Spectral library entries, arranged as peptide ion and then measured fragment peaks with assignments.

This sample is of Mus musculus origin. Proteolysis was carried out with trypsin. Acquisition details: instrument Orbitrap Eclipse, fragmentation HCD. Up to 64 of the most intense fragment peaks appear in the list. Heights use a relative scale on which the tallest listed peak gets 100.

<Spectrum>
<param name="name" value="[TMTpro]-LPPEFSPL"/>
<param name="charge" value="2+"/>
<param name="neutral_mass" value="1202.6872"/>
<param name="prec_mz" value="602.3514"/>
<MZ>110.071 120.081 136.076 157.097 167.082 175.119 181.602 183.149 185.092 195.113 199.108 227.103 229.155 230.170 233.180 235.108 258.179 296.161 304.231 305.215 316.187 324.155 374.171 376.252 390.304 404.283 405.279 406.262 417.296 418.299 420.242 433.273 434.257 443.193 443.229 451.320 461.204 471.224 471.362 477.263 489.336 512.251 515.351 530.261 531.310 531.383 540.245 546.357 556.115 558.256 561.376 574.352 584.111 659.442 674.417 702.374 710.382 713.452 741.447 758.510 789.443 860.520 888.515 975.547</MZ>
<h>2.2 31.2 7.7 6.5 2.0 2.0 5.4 4.3 5.8 6.5 2.3 7.4 86.3 3.3 1.6 2.2 4.1 1.7 3.4 22.3 5.4 12.3 2.2 8.6 28.9 2.0 2.4 2.1 3.9 100.0 1.6 11.8 8.5 2.1 7.3 3.5 2.5 6.4 2.0 5.7 12.2 1.8 4.0 7.2 3.4 1.6 5.6 3.9 2.4 8.7 2.5 5.8 2.3 2.4 1.5 3.8 1.7 2.1 19.5 2.0 1.7 1.7 1.6 1.6</h>
<ion>"" "imm F" "" "SP-CO internal" "SP-H2O internal" "" "" "" "SP internal" "PP internal" "PE-CO internal" "PE internal" "y2" "" "" "FS internal" "" "" "" "cleaved tag" "y3" "PPE internal" "PEF internal" "" "a1" "" "" "" "" "b1" "" "" "" "" "" "" "PEFS internal" "PPEF internal" "" "" "" "" "b2" "" "" "" "" "" "" "PPEFS internal" "" "" "" "" "" "" "" "a4" "b4" "" "" "a5" "b5" "b6"</ion>
</Spectrum>
ID confidence: 95%

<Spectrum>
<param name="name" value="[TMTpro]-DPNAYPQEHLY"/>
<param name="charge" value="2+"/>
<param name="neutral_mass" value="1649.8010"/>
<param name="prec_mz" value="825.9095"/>
<MZ>110.071 136.076 181.603 212.103 221.103 223.155 226.118 230.170 239.114 249.098 251.150 258.108 267.108 283.140 295.165 305.214 316.172 327.166 338.135 344.222 351.690 355.161 378.142 380.192 413.243 418.209 420.241 429.189 432.224 446.204 451.320 457.184 464.225 492.220 577.310 605.304 631.337 674.379 678.829 702.374 718.853 724.852 733.858 735.372 764.358 768.369 771.922 779.363 786.378 793.938 837.442 848.403 864.431 865.437 937.415 1036.463 1050.498 1062.552 1090.551 1093.478 1191.604 1202.566 1219.592 1231.573</MZ>
<h>28.0 10.1 19.1 3.8 5.4 7.3 17.8 3.5 2.5 3.8 14.6 2.6 7.7 3.9 2.5 5.8 3.7 5.0 3.6 6.9 5.1 28.1 2.6 5.7 3.3 3.0 57.7 2.6 13.6 4.4 6.1 2.7 10.5 19.4 5.9 10.1 18.3 10.1 11.9 55.9 16.9 5.5 10.7 3.2 17.8 4.6 2.6 5.3 22.5 3.9 26.8 3.1 3.4 100.0 4.7 3.5 3.3 2.6 9.3 2.9 2.9 3.0 19.3 9.5</h>
<ion>"imm H" "imm Y" "" "PN internal" "" "HL-CO internal" "PQ internal" "" "EH-CO internal" "EH-H2O internal" "HL internal" "QE internal" "EH internal" "PNA internal" "y2" "cleaved tag" "" "" "" "" "" "PQE internal" "" "EHL internal" "" "" "b1" "" "y3" "PNAY internal" "" "" "" "PQEH internal" "" "PQEHL internal" "b3" "a4" "b9++" "b4" "" "" "" "b10++" "" "y6-H2O" "" "" "y6" "" "a5" "b5-NH3" "" "b5" "" "" "" "a7" "b7" "" "a8" "b8-NH3" "b8" "y10"</ion>
</Spectrum>
ID confidence: 99%